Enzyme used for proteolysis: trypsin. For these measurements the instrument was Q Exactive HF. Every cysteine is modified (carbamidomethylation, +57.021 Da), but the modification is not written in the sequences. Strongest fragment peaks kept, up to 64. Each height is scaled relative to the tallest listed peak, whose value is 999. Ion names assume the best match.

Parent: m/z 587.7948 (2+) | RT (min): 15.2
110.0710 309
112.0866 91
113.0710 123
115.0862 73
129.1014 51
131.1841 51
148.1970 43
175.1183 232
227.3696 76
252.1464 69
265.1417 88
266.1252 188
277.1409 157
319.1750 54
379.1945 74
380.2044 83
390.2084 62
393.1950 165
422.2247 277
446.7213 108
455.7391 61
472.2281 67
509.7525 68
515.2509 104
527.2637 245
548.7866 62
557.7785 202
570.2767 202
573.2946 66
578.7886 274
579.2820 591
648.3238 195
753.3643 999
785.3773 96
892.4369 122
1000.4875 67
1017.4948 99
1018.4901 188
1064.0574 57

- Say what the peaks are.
  175.1183 is y(1) +R, 319.1750 is y(3) +SG, 390.2084 is y(4) +A, 527.2637 is y(5) +H, 753.3643 is y(7) +PE, 266.1252 is b(3) +GAH, 422.2247 is b(4) +R, 648.3238 is b(6) +PE, 785.3773 is b(7) +H, 393.1950 is b(7)^2, 472.2281 is b(9)^2 +AS, 1000.4875 is b(10) +G, 892.4369 is y(8)-NH3, 446.7213 is y(8)-NH3^2, 515.2509 is y(9)-NH3^2, 578.7886 is prec-H2O^2, 579.2820 is prec-NH3^2, 110.0710 is immonium H, 112.0866 is immonium R-NH3

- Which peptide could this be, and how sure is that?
  - GAHRPEHASGR: 99%